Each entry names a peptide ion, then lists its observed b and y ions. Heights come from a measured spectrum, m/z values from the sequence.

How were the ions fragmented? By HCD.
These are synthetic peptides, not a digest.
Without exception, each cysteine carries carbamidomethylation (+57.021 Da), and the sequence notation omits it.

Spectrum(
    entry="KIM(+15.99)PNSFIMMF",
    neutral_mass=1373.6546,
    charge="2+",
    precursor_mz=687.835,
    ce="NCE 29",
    mz=[166.086,242.186,297.127,389.222,417.713,428.167,474.255,539.775,541.251,600.317,605.295,687.349,834.418,947.502,986.447,1078.542,1209.583],
    intensity=[34,1,76,21,16,16,37,20,3,3,8,26,37,96,4,100,11],
    annotation=["y(1)","b(2)","y(2)","b(3)","b(7)²⁺","y(3)","b(8)²⁺","b(9)²⁺","y(4)","b(5)","b(10)²⁺","b(6)","b(7)","b(8)","y(8)","b(9)","b(10)"]
)

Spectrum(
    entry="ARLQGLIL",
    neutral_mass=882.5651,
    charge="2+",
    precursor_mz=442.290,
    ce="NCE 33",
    mz=[132.102,228.146,245.186,263.658,320.200,341.230,469.288,526.310,639.394,752.478],
    intensity=[30,3,12,3,1,1,5,48,100,30],
    annotation=["y(1)","b(2)","y(2)","b(5)²⁺","b(6)²⁺","b(3)","b(4)","b(5)","b(6)","b(7)"]
)

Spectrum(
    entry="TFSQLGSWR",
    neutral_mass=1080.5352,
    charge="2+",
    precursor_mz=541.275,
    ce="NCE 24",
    mz=[175.119,249.123,336.155,361.198,417.217,448.230,464.214,490.751,505.252,577.298,618.336,746.394,833.426,980.495],
    intensity=[2,36,5,2,7,5,4,4,46,8,27,14,100,2],
    annotation=["y(1)","b(2)","b(3)","y(2)","y(7)²⁺","y(3)","b(4)","y(8)²⁺","y(4)","b(5)","y(5)","y(6)","y(7)","y(8)"]
)